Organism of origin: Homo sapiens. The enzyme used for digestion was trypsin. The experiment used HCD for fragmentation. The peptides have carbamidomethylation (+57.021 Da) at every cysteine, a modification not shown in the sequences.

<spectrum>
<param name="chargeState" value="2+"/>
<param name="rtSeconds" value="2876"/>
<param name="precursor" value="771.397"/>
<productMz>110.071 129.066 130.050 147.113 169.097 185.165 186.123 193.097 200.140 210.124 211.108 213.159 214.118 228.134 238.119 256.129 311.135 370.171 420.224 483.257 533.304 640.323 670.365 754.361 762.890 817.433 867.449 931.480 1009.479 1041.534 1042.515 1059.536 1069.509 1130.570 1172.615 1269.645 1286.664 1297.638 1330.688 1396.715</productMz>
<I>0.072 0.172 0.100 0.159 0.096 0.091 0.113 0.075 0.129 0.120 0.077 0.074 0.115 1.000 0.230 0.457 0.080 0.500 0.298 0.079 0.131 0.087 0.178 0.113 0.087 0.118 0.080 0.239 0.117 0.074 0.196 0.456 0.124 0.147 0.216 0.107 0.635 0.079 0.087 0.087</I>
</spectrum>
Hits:
1. [Acetyl]-NVNIQNFHISWK, confident
PTMs: acetylation on the N-terminus
Theoretical neutral mass: 1540.7787 Da
Protein match: Alpha-actinin-1 (ACTN1, P12814)
Residues: 163-174
Organism: Homo sapiens
Neutral mass: 1540.779 Da
Order not fixed by the main ion series: N1-V2, S10-W11
Assignments: {"immonium H": 110.07, "a1": 129.07, "y1": 147.11, "int(VN-CO)": 186.12, "int(VN)": 214.12, "a2": 228.13, "b2-H2O": 238.12, "b2": 256.13, "b3": 370.17, "y3": 420.22, "b4": 483.26, "y4": 533.30, "y5": 670.37, "p-NH3++": 762.89, "y6": 817.43, "y7": 931.48, "b8": 1009.48, "y8-H2O": 1041.53, "y8-NH3": 1042.52, "y8": 1059.54, "y9": 1172.62, "y10-NH3": 1269.65, "y10": 1286.66}